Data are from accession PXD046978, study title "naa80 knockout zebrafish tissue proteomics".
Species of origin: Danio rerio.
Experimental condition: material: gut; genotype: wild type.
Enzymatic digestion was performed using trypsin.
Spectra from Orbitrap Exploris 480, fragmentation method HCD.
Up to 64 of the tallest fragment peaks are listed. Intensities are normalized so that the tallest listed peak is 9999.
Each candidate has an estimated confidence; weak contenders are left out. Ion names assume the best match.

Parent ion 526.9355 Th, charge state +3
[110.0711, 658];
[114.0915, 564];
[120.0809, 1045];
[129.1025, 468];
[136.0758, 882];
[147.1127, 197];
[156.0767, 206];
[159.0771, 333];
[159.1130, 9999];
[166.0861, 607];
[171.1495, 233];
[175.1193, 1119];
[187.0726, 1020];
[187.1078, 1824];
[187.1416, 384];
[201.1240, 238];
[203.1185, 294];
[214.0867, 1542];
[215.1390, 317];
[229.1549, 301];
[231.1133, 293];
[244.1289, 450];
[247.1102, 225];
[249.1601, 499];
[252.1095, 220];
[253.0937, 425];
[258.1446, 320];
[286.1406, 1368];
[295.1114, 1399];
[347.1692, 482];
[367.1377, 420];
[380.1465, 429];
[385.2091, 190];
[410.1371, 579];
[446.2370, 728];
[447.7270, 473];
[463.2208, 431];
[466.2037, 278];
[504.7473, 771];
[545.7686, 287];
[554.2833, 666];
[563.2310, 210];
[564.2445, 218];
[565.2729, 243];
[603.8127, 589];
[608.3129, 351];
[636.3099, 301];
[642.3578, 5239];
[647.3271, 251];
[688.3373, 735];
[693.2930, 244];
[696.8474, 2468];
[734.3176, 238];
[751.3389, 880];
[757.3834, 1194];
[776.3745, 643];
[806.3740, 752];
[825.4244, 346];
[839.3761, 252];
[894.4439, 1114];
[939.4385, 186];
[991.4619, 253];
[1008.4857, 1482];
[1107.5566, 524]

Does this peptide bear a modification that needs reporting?
No, there is none to report.

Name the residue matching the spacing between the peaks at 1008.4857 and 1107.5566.
The residue matching the gap of 99.0709 is valine (V), residue mass 99.0684.

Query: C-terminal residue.
R (arginine).

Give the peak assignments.
imm(H)	110.0711
internal-GE-CO	159.0771
a2	159.1130
y1	175.1193
internal-GE	187.0726
b2	187.1078
b3	244.1289
internal-NH	252.1095
internal-HD	253.0937
internal-VGE	286.1406
y3	347.1692
internal-NHD	367.1377
internal-VGEV	385.2091
y4	446.2370
y8(2+)	447.7270
internal-VNHD	466.2037
y9(2+)	504.7473
y10-NH3(2+)	545.7686
y10(2+)	554.2833
y11(2+)	603.8127
y6	642.3578
y13-NH3(2+)	688.3373
y13(2+)	696.8474
y7	757.3834
y8	894.4439
y9-NH3	991.4619
y9	1008.4857
y10	1107.5566

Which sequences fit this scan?
SVGEVVNHDPVVGDR (prob. 99%)